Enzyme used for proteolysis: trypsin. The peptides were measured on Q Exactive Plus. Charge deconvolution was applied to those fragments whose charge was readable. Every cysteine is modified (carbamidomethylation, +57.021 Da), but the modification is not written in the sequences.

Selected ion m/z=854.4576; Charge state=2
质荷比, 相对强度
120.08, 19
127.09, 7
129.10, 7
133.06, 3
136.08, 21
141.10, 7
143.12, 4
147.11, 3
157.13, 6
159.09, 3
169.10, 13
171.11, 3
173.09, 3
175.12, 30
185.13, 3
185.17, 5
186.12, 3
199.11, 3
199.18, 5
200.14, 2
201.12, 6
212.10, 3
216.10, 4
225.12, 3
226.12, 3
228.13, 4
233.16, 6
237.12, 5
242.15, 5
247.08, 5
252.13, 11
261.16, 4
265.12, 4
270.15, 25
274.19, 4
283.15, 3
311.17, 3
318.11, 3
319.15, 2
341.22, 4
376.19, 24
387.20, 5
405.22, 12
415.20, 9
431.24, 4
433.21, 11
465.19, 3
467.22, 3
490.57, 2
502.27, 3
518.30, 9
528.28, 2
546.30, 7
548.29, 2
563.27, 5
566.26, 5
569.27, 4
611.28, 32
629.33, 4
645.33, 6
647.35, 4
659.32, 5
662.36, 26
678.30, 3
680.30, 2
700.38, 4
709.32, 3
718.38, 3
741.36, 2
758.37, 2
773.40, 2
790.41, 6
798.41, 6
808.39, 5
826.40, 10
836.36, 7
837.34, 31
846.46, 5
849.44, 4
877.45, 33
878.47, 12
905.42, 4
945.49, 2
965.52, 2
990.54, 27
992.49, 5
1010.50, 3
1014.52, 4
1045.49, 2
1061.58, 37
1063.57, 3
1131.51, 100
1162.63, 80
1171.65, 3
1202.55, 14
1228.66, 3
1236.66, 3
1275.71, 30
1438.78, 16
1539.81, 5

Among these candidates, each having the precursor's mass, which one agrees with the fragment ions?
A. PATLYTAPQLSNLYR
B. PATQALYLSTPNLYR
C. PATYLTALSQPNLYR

(C)
Totals of matched b and y ions: 11 for A, 7 for B and 16 for C.

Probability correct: 0.99
Fragment matches: 136.08: imm Y | 141.10: a2 | 157.13: internal-AL-CO | 169.10: b2 | 173.09: internal-AT | 175.12: y1 | 185.13: internal-AL | 200.14: internal-NL-CO | 201.12: internal-LS | 216.10: internal-SQ | 226.12: internal-QP | 228.13: internal-NL | 237.12: internal-TY-CO | 242.15: a3 | 252.13: b3-H2O | 265.12: internal-TY | 270.15: b3 | 405.22: a4 | 415.20: b4-H2O | 433.21: b4 | 518.30: a5 | 528.28: b5-H2O | 546.30: b5 | 548.29: y4-NH3 | 629.33: b6-H2O | 645.33: y5-NH3 | 647.35: b6 | 662.36: y5 | 700.38: b7-H2O | 718.38: b7 | 773.40: y6-NH3 | 790.41: y6 | 877.45: y7 | 990.54: y8 | 1061.58: y9 | 1162.63: y10 | 1275.71: y11 | 1438.78: y12 | 1539.81: y13